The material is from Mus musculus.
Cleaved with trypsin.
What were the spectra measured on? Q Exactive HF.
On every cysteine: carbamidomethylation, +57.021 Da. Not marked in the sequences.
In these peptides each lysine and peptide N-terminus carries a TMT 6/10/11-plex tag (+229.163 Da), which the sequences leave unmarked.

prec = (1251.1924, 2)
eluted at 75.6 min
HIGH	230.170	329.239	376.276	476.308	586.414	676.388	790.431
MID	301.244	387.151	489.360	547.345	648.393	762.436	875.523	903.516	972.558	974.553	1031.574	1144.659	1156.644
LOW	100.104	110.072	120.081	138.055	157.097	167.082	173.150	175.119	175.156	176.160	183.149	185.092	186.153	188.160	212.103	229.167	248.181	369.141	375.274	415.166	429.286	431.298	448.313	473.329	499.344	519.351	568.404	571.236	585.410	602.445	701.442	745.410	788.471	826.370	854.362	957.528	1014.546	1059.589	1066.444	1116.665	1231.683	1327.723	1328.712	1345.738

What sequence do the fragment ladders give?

The precursor at m/z 1251.1924, charge 2+, has a neutral mass of 2500.370 Da.

The y ladder begins at 19.018 (water plus a proton) and is read from the C-terminus:
y1 376.276: +357.258 = K(+229.16)
y2 489.360: +113.084 = L/I
y3 586.414: +97.054 = P
y4 701.442: +115.028 = D
y5 788.471: +87.029 = S
y7 972.558: +184.087 = a gap that fits P + S (order open)
y8 1059.589: +87.031 = S
y9 1156.644: +97.055 = P
The whole peptide (MH+) lies 1344.73 above the last y ion, matching an unresolved gap

Start at 1.007 (a proton) and follow the b series from the N-terminus:
b1 329.239: +328.232 = V with the terminal +229.16
b2 476.308: +147.069 = F
b3 547.345: +71.037 = A
b4 676.388: +129.043 = E
b5 790.431: +114.043 = N
b6 903.516: +113.085 = L/I
b7 974.553: +71.037 = A
b8 1031.574: +57.021 = G
b9 1144.659: +113.085 = L/I
b10 1231.683: +87.024 = S
b11 1345.738: +114.055 = N

Partial sequence: VFAENLAGLSNPS[gap 184.087]SDPLK. I and L are not distinguished.

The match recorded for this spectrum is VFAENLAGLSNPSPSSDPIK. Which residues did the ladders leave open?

184.087: PS, 184.085 by calculation
Calculated mass 2500.358 Da; observed 2500.370 Da.

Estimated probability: 0.99
Fragment assignments:
120.081  imm. F
157.097  int. PS-CO
167.082  int. PS-H2O
185.092  int. PS
212.103  int. NP
230.170  intact tag
301.244  a1
329.239  b1
376.276  y1
387.151  int. PSSD
448.313  a2
476.308  b2
489.360  y2
519.351  a3
547.345  b3
568.404  y3-H2O
571.236  int. PSPSSD
586.414  y3
648.393  a4
676.388  b4
701.442  y4
762.436  a5
788.471  y5
790.431  b5
875.523  a6
903.516  b6
957.528  b7-NH3
972.558  y7
974.553  b7
1014.546  b8-NH3
1031.574  b8
1059.589  y8
1116.665  a9
1144.659  b9
1156.644  y9
1231.683  b10
1327.723  b11-H2O
1328.712  b11-NH3
1345.738  b11